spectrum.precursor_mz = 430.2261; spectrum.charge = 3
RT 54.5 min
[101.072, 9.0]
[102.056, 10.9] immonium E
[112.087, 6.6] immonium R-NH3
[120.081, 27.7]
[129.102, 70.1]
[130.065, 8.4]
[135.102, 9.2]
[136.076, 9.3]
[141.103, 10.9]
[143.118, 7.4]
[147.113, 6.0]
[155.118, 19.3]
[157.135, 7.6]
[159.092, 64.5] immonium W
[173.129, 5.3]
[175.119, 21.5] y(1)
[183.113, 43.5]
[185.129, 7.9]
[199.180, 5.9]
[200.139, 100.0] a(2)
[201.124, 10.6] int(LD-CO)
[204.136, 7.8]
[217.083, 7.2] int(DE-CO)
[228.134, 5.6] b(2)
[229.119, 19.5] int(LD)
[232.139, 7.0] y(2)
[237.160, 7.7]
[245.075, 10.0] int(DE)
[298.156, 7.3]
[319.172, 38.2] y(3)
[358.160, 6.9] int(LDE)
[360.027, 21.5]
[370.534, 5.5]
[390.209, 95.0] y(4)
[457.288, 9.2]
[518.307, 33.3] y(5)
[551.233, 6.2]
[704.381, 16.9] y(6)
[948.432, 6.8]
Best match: NLLDEWKASGR
How sure: 50%
Lower-ranked matches: DLLDQWKASGR (40%)
Different peptides fit this precursor.

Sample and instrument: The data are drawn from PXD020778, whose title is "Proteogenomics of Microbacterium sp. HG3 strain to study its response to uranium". Species sampled: Microbacterium sp. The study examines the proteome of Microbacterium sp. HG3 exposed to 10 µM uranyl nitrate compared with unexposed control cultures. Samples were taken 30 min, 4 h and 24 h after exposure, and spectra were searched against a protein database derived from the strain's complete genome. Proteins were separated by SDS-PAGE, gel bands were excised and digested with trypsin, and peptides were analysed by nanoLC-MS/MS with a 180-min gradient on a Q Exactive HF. Experimental condition: strain: HG3. Digestion of the proteins employed trypsin. These spectra were measured on Q Exactive HF.